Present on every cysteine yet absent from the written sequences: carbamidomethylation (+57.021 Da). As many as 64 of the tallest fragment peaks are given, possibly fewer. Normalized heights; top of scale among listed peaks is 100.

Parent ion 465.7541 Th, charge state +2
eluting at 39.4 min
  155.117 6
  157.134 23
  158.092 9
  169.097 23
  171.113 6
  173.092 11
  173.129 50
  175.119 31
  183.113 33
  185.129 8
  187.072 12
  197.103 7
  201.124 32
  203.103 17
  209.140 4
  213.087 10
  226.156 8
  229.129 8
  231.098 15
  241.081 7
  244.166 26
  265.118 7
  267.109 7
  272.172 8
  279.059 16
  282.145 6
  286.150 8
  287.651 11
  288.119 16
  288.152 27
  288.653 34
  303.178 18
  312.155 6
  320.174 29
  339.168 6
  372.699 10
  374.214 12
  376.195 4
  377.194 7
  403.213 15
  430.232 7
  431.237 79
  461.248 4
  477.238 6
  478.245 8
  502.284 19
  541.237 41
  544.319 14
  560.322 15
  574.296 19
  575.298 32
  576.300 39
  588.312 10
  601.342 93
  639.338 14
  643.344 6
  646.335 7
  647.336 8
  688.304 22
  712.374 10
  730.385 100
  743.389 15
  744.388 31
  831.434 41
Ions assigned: 175.119 (y1+ +R), 303.178 (y3+ +GA), 374.214 (y4+ +A), 431.237 (y5+ +G), 544.319 (y6+ +L), 601.342 (y7+ +G), 730.385 (y8+ +E), 831.434 (y9+ +T), 201.124 (b2+ +VT), 158.092 (y1-NH3+), 229.129 (y2-NH3+), 286.150 (y3-NH3+), 712.374 (y8-H2O+), 183.113 (b2-H2O+), 312.155 (b3-H2O+), 173.129 (a2+), 171.113 (int. GL), 187.072 (int. EG), 203.103 (int. TE-CO), 213.087 (int. TE-H2O), 231.098 (int. TE), 288.119 (int. TEG)
Candidates, best first:
1. VTEGLGAGAR [very high]
Elemental formula: C38H67N13O14 | Intensity explained: 50% | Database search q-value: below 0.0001 | Neutral mass: 929.494 Da | Residues whose order the peaks leave open: G8-A9

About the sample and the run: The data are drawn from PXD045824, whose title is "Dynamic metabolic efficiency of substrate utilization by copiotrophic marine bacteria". Species listed for the study: Alteromonas macleodii and Ruegeria pomeroyi DSS-3. Recorded for this sample: strain: DSS-3; material: cells; medium: acetate. Peptides were generated by digestion with trypsin. Acquisition was done on Orbitrap Fusion.